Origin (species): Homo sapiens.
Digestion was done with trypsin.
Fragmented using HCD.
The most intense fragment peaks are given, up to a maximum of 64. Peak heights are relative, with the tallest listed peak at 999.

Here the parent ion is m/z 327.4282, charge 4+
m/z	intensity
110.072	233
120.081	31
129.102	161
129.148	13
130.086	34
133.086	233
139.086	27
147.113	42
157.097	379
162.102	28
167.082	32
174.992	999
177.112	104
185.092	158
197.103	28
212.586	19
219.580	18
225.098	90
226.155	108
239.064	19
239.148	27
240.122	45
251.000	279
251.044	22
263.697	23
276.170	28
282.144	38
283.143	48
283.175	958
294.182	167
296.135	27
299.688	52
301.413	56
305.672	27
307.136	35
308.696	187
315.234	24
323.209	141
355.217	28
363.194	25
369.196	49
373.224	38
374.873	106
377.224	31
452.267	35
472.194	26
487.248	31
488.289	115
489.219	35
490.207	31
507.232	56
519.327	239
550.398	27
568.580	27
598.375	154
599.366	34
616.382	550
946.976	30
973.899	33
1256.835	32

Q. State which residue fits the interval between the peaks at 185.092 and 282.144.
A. A residue mass of 97.053, that of proline (P), matches the observed gap of 97.052.

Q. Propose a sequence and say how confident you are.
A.
1. SPPNASHPPKFK 99%

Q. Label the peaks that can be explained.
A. 110.072 Imm-H, 120.081 Imm-F, 129.102 y1-18, 130.086 y1-17, 147.113 y1, 157.097 a2, 167.082 b2-18, 185.092 b2, 276.170 y2-18, 282.144 b3, 294.182 y2, 296.135 internal-ASH, 305.672 y11^4, 308.696 y5^2, 323.209 internal-PPK, 373.224 internal-PKF, 374.873 y10^3, 377.224 y6^2, 507.232 internal-PNASH, 519.327 y4, 616.382 y5